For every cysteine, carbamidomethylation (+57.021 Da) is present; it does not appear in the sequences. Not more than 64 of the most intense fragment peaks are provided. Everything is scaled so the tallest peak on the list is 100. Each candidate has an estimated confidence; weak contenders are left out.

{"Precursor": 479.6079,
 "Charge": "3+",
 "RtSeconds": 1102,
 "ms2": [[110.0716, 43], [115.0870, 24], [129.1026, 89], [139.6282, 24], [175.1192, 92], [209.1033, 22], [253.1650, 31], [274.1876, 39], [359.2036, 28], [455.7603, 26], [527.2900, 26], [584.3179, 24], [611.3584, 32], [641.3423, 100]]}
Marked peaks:
  175.1192 y_1
  359.2036 y_3
  455.7603 y_8(2+)
  584.3179 y_10(2+)
  527.2900 b_4
  641.3423 b_5
  611.3584 y_5-NH3
  253.1650 b_2-NH3
Likeliest peptide: LRQENPALRPSR - 0.90
Modified residues: none
Molecular formula: C60H105N23O18
Calculated mass: 1435.8008 Da
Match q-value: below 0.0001
Neutral mass: 1435.802 Da
Residues whose order the peaks leave open: L1-R2, Q3-E4, P6-R9, P10-S11

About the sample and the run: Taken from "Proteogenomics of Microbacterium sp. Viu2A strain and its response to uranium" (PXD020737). Sample: Microbacterium sp. The sample: strain: Viu2A. Digestion: trypsin. The mass spectrometer was Q Exactive HF.